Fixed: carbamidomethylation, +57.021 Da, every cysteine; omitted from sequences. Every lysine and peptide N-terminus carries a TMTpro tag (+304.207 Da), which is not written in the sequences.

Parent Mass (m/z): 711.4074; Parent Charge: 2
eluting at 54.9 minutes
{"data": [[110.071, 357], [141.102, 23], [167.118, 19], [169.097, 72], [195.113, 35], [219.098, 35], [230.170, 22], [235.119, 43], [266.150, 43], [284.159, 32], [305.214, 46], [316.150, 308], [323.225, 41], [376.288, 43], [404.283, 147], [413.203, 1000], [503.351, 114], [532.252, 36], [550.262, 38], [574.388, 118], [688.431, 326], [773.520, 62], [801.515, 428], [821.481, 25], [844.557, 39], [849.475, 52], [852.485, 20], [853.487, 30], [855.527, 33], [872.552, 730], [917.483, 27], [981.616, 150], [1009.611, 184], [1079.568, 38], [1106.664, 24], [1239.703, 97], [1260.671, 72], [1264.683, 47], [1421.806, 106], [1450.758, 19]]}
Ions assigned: 219.098: y2+ +AE, 316.150: y3+ +P, 413.203: y4+ +P, 550.262: y5+ +H, 404.283: b1+ +V, 503.351: b2+ +V, 574.388: b3+ +A, 688.431: b4+ +N, 801.515: b5+ +L, 872.552: b6+ +A, 1009.611: b7+ +H, 1106.664: b8+ +P, 532.252: y5-H2O+, 855.527: b6-NH3+, 376.288: a1+, 773.520: a5+, 844.557: a6+, 981.616: a7+, 1421.806: prec+, 141.102: int PA-CO, 167.118: int PP-CO, 169.097: int PA, 195.113: int PP, 235.119: int HP, 266.150: int PPA, 110.071: immonium H, 305.214: tag ion
ID: VVANLAHPPAE
Match probability: 0.99
Modified residues: only the fixed ones
Explained intensity: 90%
Backbone bonds with an ion: 9 of 10
Protein: Protein-tyrosine kinase 2-beta (Ptk2b, P70600)
Position in protein: 999-1009
Measured neutral mass: 1420.800 Da

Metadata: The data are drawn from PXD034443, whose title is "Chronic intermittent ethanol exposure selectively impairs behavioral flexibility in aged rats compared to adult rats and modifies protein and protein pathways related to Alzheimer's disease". The sample comes from Rattus norvegicus. enzyme=trypsin. Instrument = Q Exactive HF.